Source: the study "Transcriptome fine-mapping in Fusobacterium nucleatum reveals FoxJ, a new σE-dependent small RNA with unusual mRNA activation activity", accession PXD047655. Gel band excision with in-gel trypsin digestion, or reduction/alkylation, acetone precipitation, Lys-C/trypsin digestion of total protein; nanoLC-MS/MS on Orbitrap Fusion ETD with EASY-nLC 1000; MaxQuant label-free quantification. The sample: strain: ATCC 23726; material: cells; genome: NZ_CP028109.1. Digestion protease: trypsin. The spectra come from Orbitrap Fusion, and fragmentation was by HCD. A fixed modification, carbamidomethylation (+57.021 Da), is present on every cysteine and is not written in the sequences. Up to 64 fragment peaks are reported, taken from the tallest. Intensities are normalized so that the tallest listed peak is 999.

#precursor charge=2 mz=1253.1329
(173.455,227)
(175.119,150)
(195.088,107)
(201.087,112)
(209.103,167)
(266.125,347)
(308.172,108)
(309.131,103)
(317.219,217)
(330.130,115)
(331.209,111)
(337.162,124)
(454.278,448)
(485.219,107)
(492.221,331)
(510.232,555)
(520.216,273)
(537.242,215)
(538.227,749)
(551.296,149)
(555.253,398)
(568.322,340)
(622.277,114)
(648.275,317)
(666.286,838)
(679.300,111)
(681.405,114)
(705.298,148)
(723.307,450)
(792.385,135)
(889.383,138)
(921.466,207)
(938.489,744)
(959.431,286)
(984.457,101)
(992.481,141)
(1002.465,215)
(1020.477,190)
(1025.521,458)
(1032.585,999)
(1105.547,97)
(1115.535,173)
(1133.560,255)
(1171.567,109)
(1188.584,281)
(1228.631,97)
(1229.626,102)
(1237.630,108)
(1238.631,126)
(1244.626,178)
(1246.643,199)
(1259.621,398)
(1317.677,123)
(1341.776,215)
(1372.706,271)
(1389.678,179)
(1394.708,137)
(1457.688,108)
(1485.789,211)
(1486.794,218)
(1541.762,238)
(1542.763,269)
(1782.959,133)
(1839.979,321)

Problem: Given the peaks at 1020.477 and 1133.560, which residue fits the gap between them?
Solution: gap=113.083; residue=leucine or isoleucine (L/I); residue mass=113.084

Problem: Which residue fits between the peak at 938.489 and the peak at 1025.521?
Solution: The residue mass of serine (S) is 87.032, which matches the gap of 87.032.

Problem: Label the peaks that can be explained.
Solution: internal-HG at 195.09, b2 at 201.09, internal-AH at 209.10, internal-HQ at 266.13, internal-HGI at 308.17, internal-NHG at 309.13, y3 at 317.22, b3 at 330.13, internal-AHQ at 337.16, y4 at 454.28, internal-PCIN at 485.22, a5 at 510.23, b5-18 at 520.22, b5 at 538.23, y5-17 at 551.30, y5 at 568.32, internal-PCINH at 622.28, b6-18 at 648.28, b6 at 666.29, internal-PCINHG at 679.30, y6 at 681.41, b7-18 at 705.30, b7 at 723.31, b9-18 at 889.38, y8-17 at 921.47, y8 at 938.49, a10 at 992.48, b10-18 at 1002.47, b10 at 1020.48, y9 at 1025.52, b11 at 1133.56, y10-17 at 1171.57, y10 at 1188.58, b12-18 at 1228.63, b12-17 at 1229.63, precursor-17^2 at 1244.63, b12 at 1246.64, y11 at 1259.62, b13 at 1317.68, y12 at 1372.71, y13 at 1485.79, y13+i at 1486.79, y16 at 1782.96, y17 at 1839.98

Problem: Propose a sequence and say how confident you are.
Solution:
#1 EAEAHQGPSIIIAYSPCINHGIK (99%)

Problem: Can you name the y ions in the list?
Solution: y3, y4, y5, y6, y8, y9, y10, y11, y12, y13, y16 and y17.